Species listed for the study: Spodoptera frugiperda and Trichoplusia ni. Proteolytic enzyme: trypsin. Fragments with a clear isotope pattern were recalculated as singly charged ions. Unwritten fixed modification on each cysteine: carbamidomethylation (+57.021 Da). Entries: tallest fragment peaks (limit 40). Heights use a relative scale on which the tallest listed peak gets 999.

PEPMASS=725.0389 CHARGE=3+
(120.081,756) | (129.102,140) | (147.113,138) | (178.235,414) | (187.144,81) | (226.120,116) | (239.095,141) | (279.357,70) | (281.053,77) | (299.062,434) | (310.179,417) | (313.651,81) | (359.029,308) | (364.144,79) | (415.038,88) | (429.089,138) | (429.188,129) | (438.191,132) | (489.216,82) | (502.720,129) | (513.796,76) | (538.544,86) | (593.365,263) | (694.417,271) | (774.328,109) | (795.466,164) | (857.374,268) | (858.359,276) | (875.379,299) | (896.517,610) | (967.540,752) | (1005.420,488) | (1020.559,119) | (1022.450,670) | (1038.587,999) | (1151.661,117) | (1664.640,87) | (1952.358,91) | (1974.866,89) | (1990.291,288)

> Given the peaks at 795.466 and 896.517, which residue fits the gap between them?
The match is threonine (T): gap 101.051, residue mass 101.048.

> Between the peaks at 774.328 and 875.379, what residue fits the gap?
Between the peaks lies a gap of 101.051, matching threonine (T), for which the residue mass is 101.048.

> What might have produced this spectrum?
DKEDTANTFIAATTTGIIYK, probability 99%

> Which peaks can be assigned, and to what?
1038.587 -> y10, 120.081 -> F immonium, 967.540 -> y9, 1022.450 -> b9, 896.517 -> y8, 1005.420 -> b9-NH3, 310.179 -> y2, 875.379 -> b8, 858.359 -> b8-NH3, 694.417 -> y6, 857.374 -> b8-H2O, 593.365 -> y5, 795.466 -> y7, 129.102 -> y1-H2O, 147.113 -> y1, 438.191 -> b8^2+, 429.188 -> b8-H2O^2+, 502.720 -> b9-H2O^2+, 1020.559 -> y10-H2O, 1151.661 -> y11, 226.120 -> b2-H2O, 774.328 -> b7

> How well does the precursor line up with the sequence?
From the calculated m/z, 725.0390, an error of -0.1 ppm follows.

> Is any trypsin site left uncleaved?
Yes; the enzyme missed 1, after K2.